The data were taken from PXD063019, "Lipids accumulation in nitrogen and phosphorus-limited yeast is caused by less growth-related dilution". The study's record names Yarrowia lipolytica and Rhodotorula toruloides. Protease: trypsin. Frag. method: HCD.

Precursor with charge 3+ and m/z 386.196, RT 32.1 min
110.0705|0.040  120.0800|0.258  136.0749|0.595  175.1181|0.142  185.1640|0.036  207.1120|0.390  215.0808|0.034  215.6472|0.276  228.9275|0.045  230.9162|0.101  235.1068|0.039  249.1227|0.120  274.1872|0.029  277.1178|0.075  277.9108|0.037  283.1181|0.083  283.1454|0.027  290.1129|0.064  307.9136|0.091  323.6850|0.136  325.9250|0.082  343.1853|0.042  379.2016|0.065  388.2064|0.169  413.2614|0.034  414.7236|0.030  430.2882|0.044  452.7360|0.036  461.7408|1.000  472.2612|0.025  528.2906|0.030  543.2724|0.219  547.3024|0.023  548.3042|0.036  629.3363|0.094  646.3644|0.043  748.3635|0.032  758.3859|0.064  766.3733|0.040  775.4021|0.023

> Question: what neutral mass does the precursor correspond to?
Neutral mass: 1155.566 Da; formula: (m/z − 1.00728) × 3.

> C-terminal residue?
The residue is arginine (R).

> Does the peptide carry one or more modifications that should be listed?
Negative.

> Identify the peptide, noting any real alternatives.
AYFETDVRR, probability 99%

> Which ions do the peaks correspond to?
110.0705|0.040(?)  120.0800|0.258(imm F)  136.0749|0.595(imm Y)  175.1181|0.142(y1+)  185.1640|0.036(?)  207.1120|0.390(a2+)  215.0808|0.034(?)  215.6472|0.276(y3++)  228.9275|0.045(?)  230.9162|0.101(?)  235.1068|0.039(b2+)  249.1227|0.120(int(FE-CO))  274.1872|0.029(?)  277.1178|0.075(int(FE))  277.9108|0.037(?)  283.1181|0.083(?)  283.1454|0.027(?)  290.1129|0.064(?)  307.9136|0.091(?)  323.6850|0.136(y5++)  325.9250|0.082(?)  343.1853|0.042(?)  379.2016|0.065(y6-H2O++)  388.2064|0.169(y6++)  413.2614|0.034(y3-NH3+)  414.7236|0.030(?)  430.2882|0.044(y3+)  452.7360|0.036(y7-H2O++)  461.7408|1.000(y7++)  472.2612|0.025(?)  528.2906|0.030(y4-NH3+)  543.2724|0.219(y8++)  547.3024|0.023(?)  548.3042|0.036(?)  629.3363|0.094(y5-NH3+)  646.3644|0.043(y5+)  748.3635|0.032(?)  758.3859|0.064(y6-NH3+)  766.3733|0.040(?)  775.4021|0.023(y6+)